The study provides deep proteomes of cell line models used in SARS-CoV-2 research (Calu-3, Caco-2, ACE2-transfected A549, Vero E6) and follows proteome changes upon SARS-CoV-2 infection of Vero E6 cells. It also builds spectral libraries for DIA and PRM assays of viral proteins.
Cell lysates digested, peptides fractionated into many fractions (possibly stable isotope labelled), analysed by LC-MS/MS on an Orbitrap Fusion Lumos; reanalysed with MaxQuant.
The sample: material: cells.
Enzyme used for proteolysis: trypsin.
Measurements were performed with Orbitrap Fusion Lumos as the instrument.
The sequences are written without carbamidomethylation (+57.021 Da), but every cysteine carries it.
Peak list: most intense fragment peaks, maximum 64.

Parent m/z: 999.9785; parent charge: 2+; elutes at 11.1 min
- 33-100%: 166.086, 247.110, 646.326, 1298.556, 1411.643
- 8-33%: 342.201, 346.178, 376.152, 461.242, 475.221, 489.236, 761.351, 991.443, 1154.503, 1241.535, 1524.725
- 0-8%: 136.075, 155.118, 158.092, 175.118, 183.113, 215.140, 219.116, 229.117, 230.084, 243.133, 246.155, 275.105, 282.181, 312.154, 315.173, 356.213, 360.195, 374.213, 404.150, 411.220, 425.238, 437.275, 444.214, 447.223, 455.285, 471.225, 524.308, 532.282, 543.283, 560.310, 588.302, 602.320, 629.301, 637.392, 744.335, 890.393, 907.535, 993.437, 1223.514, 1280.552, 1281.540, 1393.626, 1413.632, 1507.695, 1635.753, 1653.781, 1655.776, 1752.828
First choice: VM(+15.99)VELLGSYTEDNASQAR
Match probability: 99%
Elemental formula: C83H135N23O32S
Monoisotopic mass: 1997.9364 Da
Precursor error: +3.0 ppm
Share of listed intensity explained: 85%
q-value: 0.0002
Neutral mass: 1997.942 Da
Peak annotations: 136.075 (immonium Y) | 158.092 (y1-NH3) | 175.118 (y1) | 183.113 (b2-CH4SO) | 215.140 (internal EL-CO) | 219.116 (a2) | 229.117 (internal VE) | 243.133 (internal EL) | 246.155 (y2) | 247.110 (b2) | 282.181 (b3-CH4SO) | 342.201 (internal VEL) | 346.178 (b3) | 374.213 (y3) | 376.152 (internal M(+15.99)VE) | 411.220 (b4-CH4SO) | 444.214 (y4-NH3) | 447.223 (a4) | 455.285 (internal VELL) | 461.242 (y4) | 475.221 (b4) | 489.236 (internal M(+15.99)VEL) | 524.308 (b5-CH4SO) | 532.282 (y5) | 560.310 (a5) | 588.302 (b5) | 629.301 (y6-NH3) | 637.392 (b6-CH4SO) | 646.326 (y6) | 761.351 (y7) | 890.393 (y8) | 991.443 (y9) | 1154.503 (y10) | 1223.514 (y11-H2O) | 1241.535 (y11) | 1280.552 (y12-H2O) | 1281.540 (y12-NH3) | 1298.556 (y12) | 1393.626 (y13-H2O) | 1411.643 (y13) | 1507.695 (y14-NH3) | 1524.725 (y14) | 1635.753 (y15-H2O) | 1752.828 (y16)